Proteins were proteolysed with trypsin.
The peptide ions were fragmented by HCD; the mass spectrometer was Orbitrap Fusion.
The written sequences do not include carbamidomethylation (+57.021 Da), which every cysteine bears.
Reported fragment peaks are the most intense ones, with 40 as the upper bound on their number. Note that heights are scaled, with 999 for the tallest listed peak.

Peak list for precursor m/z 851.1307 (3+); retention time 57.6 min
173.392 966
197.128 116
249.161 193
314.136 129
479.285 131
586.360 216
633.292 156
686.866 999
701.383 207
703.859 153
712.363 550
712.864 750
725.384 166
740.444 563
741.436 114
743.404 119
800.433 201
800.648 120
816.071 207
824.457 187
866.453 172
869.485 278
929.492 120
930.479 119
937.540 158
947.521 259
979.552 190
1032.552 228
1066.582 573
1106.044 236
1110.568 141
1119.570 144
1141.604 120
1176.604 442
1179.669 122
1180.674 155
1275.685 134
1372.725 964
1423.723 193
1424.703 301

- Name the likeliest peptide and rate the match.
  ISPQVAEVLEIPVGSYEPNQLIR (almost certain, 99%)

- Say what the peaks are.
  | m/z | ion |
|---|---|
| 197.13 | int PV |
| 633.29 | int PVGSYE |
| 686.87 | y12(2+) |
| 725.38 | b7 |
| 740.44 | y6 |
| 743.40 | y13(2+) |
| 824.46 | b8 |
| 869.49 | y7 |
| 937.54 | b9 |
| 1032.55 | y8 |
| 1066.58 | b10 |
| 1119.57 | y9 |
| 1176.60 | y10 |
| 1179.67 | b11 |
| 1180.67 | b11+i |
| 1275.69 | y11 |
| 1372.73 | y12 |

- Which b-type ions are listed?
  b7, b8, b9, b10 and b11.

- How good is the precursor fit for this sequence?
  The theoretical m/z is 851.1304, which gives an error of +0.4 ppm.

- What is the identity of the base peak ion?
  m/z 686.866 represents y12(2+), namely the last 12 residues (PVGSYEPNQLIR), charge 2+.

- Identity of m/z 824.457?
  The ion observed at m/z 824.457 is b8. It represents the first 8 residues (ISPQVAEV), charge 1+.